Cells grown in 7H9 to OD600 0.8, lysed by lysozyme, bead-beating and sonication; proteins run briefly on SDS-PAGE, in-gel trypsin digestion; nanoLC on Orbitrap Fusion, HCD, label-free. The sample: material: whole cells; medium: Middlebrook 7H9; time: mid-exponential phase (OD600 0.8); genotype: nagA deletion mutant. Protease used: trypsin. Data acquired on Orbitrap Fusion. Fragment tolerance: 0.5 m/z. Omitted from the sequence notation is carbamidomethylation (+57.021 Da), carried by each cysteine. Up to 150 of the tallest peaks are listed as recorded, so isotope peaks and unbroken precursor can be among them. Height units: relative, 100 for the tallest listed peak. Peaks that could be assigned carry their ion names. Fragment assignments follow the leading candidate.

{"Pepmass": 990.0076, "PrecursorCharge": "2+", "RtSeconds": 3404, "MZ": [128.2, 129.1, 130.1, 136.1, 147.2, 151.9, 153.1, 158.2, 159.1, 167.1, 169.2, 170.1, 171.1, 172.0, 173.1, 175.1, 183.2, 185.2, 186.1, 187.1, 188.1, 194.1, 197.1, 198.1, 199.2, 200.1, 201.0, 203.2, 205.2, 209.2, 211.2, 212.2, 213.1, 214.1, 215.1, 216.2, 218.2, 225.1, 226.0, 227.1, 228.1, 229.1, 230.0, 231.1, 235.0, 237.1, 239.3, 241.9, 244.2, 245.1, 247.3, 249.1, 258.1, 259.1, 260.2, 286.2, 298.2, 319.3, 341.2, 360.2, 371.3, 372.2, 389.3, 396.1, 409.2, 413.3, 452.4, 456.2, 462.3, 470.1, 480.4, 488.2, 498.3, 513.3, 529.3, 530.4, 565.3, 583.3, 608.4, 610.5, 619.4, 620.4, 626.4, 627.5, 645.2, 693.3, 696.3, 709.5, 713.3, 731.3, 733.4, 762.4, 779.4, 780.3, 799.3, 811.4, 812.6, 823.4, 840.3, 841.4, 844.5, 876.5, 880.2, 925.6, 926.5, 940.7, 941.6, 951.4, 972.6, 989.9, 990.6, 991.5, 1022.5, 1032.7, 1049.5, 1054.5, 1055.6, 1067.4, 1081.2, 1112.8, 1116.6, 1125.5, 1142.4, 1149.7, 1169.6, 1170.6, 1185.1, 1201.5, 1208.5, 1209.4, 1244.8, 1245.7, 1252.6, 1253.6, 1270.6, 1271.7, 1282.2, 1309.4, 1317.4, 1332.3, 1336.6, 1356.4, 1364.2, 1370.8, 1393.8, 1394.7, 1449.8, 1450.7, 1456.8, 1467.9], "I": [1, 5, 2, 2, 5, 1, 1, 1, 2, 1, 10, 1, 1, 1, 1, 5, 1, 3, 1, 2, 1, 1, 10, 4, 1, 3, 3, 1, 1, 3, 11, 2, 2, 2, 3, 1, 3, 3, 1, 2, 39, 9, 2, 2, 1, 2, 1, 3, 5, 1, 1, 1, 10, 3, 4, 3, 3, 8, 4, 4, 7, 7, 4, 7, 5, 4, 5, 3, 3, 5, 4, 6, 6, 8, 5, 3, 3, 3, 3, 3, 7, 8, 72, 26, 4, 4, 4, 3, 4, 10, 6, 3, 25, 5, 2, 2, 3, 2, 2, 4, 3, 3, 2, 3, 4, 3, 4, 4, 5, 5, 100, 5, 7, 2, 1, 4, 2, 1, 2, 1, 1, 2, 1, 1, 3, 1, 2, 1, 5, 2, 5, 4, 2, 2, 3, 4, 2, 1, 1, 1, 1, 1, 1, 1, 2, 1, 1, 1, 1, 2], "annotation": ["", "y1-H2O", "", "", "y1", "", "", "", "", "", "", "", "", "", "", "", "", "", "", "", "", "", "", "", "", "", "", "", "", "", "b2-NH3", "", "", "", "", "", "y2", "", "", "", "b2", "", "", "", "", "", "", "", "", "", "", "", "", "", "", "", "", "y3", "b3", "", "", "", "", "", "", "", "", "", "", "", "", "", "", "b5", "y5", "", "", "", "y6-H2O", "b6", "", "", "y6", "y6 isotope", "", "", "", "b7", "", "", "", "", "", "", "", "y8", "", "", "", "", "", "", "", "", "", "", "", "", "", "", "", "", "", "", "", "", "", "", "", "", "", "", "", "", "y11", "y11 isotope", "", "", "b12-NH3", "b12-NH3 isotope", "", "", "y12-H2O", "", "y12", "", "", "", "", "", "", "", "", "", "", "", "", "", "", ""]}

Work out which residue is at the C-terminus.
K, lysine.

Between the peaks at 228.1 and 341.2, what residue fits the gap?
That is a gap of 113.1, so it matches leucine or isoleucine (L/I) (residue mass 113.1).

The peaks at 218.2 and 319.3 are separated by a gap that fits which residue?
Here the gap is 101.1, a match for threonine (T) with its residue mass of 101.0.

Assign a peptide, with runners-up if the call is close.
VQLGDPVTDENGQPPITAK (prob. 0.98)

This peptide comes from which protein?
Glutamate synthase, small subunit (MSMEG_6458, A0R683), residues 268 to 286.

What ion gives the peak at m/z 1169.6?
m/z 1169.6 is identified as y11, representing the last 11 residues (DENGQPPITAK), charge 1+.

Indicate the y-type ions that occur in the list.
y1, y2, y3, y5, y6, y8, y11 and y12.